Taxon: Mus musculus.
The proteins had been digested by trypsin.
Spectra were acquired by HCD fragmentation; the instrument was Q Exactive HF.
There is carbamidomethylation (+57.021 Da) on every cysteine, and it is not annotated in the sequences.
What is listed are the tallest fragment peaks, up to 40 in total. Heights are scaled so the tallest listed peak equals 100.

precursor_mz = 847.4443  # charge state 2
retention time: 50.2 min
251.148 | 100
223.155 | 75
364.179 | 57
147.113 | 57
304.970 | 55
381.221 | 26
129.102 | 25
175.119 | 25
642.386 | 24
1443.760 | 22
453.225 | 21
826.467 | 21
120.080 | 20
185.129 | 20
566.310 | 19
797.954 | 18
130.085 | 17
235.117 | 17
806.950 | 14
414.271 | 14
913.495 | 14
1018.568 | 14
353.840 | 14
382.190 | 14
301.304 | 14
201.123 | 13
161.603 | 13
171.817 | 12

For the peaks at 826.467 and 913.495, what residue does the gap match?
The residue mass of serine (S) is 87.032, which matches the gap of 87.028.

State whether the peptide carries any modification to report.
Negative.

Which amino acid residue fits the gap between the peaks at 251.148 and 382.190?
The spacing comes out at 131.042. That corresponds to methionine (M), residue mass 131.040.

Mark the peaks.
129.102 y1-H2O, 130.085 y1-NH3, 147.113 y1, 185.129 int. AL, 223.155 a2, 251.148 b2, 364.179 b3-H2O, 382.190 b3, 453.225 b4, 566.310 b5, 642.386 y6, 826.467 y8, 913.495 y9, 1443.760 y14

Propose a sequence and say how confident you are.
HLMALQSSPSPAVLDK
Confidence in the match: 99%
Other contenders: none close

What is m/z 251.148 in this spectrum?
The signal at m/z 251.148 corresponds to b2, namely the first 2 residues (HL), charge 1+.

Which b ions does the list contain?
b2, b3, b4 and b5.